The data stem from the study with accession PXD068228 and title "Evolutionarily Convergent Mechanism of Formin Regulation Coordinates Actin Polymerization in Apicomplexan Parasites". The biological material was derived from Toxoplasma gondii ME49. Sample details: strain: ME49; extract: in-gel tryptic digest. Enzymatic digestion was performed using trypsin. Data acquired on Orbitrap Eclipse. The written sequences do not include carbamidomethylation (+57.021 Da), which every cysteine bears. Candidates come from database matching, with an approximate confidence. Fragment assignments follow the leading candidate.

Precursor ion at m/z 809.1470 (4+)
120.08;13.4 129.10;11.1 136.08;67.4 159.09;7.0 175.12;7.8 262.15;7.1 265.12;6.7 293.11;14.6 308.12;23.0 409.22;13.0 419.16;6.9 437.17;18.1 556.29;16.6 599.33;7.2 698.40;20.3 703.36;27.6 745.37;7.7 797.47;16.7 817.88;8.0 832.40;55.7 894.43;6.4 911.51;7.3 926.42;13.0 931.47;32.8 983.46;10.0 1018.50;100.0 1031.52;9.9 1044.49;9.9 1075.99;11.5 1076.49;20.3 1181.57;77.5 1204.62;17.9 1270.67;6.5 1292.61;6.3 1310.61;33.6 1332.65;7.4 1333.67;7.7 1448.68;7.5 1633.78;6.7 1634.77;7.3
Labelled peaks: 1332.65 is y10+, 926.42 is y14++, 1075.99 is y17++ +GEI, 599.33 is b5+, 698.40 is b6+ +V, 797.47 is b7+ +V, 911.51 is b8+ +N, 129.10 is y1-H2O+, 159.09 is imm W, 1076.49 is y17++ M+1
Proposed peptides:
- KGNLWVVNTAGEIAM(ox)WDEEEQQWDLKK (confidence 90%)
PTMs: oxidation on M15; Molecular formula: C144H217N37O46S; Intensity explained: 16%; Precursor neutral mass: 3232.559 Da; Order not fixed by the main ion series: K1-W5, T9-A10, G11-I13, A14-D17, E18-K27
Looks chimeric with: SGYEYSVEFFFSR, charge 2, m/z 809.36; its peaks: 175.12 is y1+, 262.15 is y2+, 308.12 is b3+, 409.22 is y3+, 437.17 is b4+, 556.29 is y4+, 703.36 is y5+, 832.40 is y6+, 931.47 is y7+, 1018.50 is y8+, 1181.57 is y9+, 1310.61 is y10+